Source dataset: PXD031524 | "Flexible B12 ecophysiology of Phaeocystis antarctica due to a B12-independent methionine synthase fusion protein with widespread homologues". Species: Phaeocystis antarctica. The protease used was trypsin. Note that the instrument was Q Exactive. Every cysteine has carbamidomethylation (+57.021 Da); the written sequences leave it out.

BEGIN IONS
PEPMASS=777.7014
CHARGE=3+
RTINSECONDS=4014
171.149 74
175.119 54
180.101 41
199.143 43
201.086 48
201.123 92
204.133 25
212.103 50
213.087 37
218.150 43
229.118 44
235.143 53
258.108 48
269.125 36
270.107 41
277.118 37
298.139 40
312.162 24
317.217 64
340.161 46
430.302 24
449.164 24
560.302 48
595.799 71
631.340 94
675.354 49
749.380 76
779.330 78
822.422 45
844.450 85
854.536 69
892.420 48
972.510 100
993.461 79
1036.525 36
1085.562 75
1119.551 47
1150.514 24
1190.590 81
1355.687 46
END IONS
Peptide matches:
  GPNAPDVDM[Oxidation]SVLM[Oxidation]GANVANEVAK [probable, 90%]
Modified residues: oxidation on M9 and oxidation on M13
Precursor mass error: -2.5 ppm
Share of listed intensity explained: 31%
Organism: Phaeocystis antarctica
Measured neutral mass: 2330.082 Da
Ions assigned: [(201.123, "y2-NH3"), (218.150, "y2"), (269.125, "b3"), (317.217, "y3"), (340.161, "b4"), (560.302, "y5"), (631.340, "y6"), (844.450, "y8"), (972.510, "y10"), (1119.551, "y11")]